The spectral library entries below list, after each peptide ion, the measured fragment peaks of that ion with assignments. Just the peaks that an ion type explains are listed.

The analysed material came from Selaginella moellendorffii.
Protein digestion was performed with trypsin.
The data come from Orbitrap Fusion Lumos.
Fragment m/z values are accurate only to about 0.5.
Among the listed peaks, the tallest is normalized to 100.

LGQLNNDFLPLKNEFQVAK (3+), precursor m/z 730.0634
587.69 36 y10^2+
643.79 9 y11^2+
673.71 18 y17^3+
717.87 24 y12^2+
775.31 11 y13^2+
832.14 15 y14^2+
889.40 96 y15^2+
945.93 100 y16^2+
1009.97 10 y17^2+
1038.49 37 y18^2+
Estimated probability: 99%

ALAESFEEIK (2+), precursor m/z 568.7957
185.18 7 b2
256.18 5 b3
385.30 9 b4
472.41 5 b5
477.00 17 y8^2+
518.48 6 y4
533.63 7 y9^2+
560.07 32 prec-H2O^2+
665.52 13 y5
748.62 5 b7
752.55 36 y6
753.56 13 y6 13C
877.65 6 b8
881.64 32 y7
882.61 13 y7 13C
952.68 100 y8
953.67 40 y8 13C
990.61 16 b9
991.64 6 b9 13C
Estimated probability: 99%

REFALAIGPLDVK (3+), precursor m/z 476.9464
314.98 13 y6^2+
344.73 31 b6^2+
371.46 24 y7^2+
401.41 77 b7^2+
429.89 75 b8^2+
571.53 69 y5
592.41 12 b11^2+
617.52 26 b5
628.54 100 y6
688.63 66 b6
689.62 32 b6 13C
741.66 16 y7
Estimated probability: 98%